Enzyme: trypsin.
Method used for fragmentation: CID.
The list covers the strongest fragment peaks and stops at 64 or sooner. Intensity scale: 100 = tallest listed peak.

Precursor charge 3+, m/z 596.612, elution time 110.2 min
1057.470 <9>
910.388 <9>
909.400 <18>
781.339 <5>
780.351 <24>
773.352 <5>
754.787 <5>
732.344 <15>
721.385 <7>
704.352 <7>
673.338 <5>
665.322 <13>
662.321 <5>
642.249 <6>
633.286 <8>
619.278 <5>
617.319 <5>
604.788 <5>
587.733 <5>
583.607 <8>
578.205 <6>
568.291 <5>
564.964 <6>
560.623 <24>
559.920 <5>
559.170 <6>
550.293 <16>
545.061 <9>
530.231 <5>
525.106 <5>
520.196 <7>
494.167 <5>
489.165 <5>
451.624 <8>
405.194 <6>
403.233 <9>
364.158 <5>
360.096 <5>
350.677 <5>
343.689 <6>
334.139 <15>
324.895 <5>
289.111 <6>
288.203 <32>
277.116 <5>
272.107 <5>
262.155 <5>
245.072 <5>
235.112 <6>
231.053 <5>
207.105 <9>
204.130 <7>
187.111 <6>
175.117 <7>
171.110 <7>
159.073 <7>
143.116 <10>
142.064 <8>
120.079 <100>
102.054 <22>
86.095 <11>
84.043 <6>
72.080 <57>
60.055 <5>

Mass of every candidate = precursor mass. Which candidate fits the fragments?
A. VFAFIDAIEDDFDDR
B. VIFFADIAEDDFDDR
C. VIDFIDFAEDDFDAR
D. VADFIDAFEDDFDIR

(D)
In terms of matched b and y ions, the counts are 2 for A, 2 for B, 1 for C and 9 for D.

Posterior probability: 99%
Interpreted peaks:
immonium V	72.080
immonium E-H2O	84.043
immonium L/I	86.095
immonium E	102.054
immonium F	120.079
a2	143.116
b2	171.110
y1	175.117
FE internal	277.116
y2	288.203
ADF internal	334.139
y3	403.233
y4	550.293
y5	665.322
b7	732.344
y6	780.351
y7	909.400